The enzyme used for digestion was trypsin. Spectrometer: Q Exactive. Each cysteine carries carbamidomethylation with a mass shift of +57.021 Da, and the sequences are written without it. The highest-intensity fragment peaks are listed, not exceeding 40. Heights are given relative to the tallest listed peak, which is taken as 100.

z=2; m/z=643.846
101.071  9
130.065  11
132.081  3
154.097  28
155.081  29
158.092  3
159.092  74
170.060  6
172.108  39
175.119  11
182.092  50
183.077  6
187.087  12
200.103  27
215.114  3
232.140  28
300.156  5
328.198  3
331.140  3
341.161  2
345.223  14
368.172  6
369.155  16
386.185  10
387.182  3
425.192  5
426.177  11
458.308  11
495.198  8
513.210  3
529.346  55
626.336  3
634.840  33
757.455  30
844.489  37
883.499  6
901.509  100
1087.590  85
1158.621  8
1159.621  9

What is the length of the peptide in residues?
It has 12 residues.

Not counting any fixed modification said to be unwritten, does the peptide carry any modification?
The answer is no.

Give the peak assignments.
ion	m/z
y1 +R	175.119
y2 +G	232.140
y3 +I	345.223
y4 +L	458.308
y5 +A	529.346
y7 +LD	757.455
y8 +S	844.489
y9 +G	901.509
y10 +W	1087.590
y11 +A	1158.621
b2 +QA	200.103
b3 +W	386.185
y1-17	158.092
y2-17	215.114
y3-17	328.198
y9-18	883.499
b2-18	182.092
b2-17	183.077
b3-18	368.172
b3-17	369.155
b4-18	425.192
b4-17	426.177
b5-17	513.210
a1	101.071
a2	172.108
parent-18(2+)	634.840
internal LDA	300.156
internal WGS	331.140
imm(W)	159.092
y11 13C	1159.621

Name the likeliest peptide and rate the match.
QAWGSLDALIGR (very high)

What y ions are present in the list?
y1, y2, y3, y4, y5, y7, y8, y9, y10 and y11.

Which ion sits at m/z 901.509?
The peak at m/z 901.509 is y9: the last 9 residues (GSLDALIGR), charge 1+.